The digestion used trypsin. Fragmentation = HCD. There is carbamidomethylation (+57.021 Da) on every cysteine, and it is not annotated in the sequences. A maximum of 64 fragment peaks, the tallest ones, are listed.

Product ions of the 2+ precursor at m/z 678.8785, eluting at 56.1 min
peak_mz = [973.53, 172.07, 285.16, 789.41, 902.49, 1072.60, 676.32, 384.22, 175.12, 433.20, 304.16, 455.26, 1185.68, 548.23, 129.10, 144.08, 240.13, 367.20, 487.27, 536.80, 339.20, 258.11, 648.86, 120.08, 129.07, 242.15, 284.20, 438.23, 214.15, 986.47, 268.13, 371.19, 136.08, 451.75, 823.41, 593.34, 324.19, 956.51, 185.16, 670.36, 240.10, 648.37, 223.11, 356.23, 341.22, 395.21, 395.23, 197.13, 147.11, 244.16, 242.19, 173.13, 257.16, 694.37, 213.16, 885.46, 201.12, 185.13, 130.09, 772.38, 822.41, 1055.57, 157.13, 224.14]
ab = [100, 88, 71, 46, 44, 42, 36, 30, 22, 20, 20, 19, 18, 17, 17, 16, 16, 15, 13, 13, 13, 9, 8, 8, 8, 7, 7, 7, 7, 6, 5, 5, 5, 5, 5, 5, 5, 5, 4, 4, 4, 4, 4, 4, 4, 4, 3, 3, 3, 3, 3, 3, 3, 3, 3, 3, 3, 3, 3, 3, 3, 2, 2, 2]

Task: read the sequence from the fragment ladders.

The precursor is at m/z 678.8785, its charge is 2+, and its neutral mass is 1355.742 Da.

With water plus a proton (19.018) as the starting point, the y ladder from the C-terminus reads:
y1 175.12: +156.10 = R
y2 304.16: +129.04 = E
y3 433.20: +129.04 = E
y4 548.23: +115.03 = D
y5 676.32: +128.09 = K
y6 789.41: +113.09 = L/I
y7 902.49: +113.08 = L/I
y8 973.53: +71.04 = A
y9 1072.60: +99.07 = V
y10 1185.68: +113.08 = L/I
Difference between MH+ and the last y ion: 171.07 = a gap consistent with G + N

From the N-terminus, the b series, with one proton (1.007) as its origin:
b(n) 172.07: +171.06 = a gap consistent with G + N
b(n) 285.16: +113.09 = L/I
b(n) 384.22: +99.06 = V
b(n) 455.26: +71.04 = A

So far the sequence reads [171.06]LVALLKDEER, with masses in place of the unread parts. L = Leu or Ile.

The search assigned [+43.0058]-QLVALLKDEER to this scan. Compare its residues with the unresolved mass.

171.06 Da is [+43.0058]-Q, whose residues add up to 171.064.
Total: 1355.741 Da calculated, 1355.742 Da from the precursor.

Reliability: 0.99
Peaks accounted for: a1 at 144.08 | internal AL-28 at 157.13 | b1 at 172.07 | y1 at 175.12 | internal AL at 185.13 | internal LV-28 at 185.16 | internal LV at 213.16 | internal LK at 242.19 | a2 at 257.16 | b2-17 at 268.13 | internal LVA at 284.20 | b2 at 285.16 | y2 at 304.16 | a3 at 356.23 | b3-17 at 367.20 | b3 at 384.22 | y6(2+) at 395.21 | y3 at 433.20 | b4-17 at 438.23 | y7(2+) at 451.75 | b4 at 455.26 | y8(2+) at 487.27 | y9(2+) at 536.80 | y4 at 548.23 | y10(2+) at 593.34 | precursor-17(2+) at 670.36 | y5 at 676.32 | y6-17 at 772.38 | y6 at 789.41 | y7-17 at 885.46 | y7 at 902.49 | y8-17 at 956.51 | y8 at 973.53 | y9-17 at 1055.57 | y9 at 1072.60 | y10 at 1185.68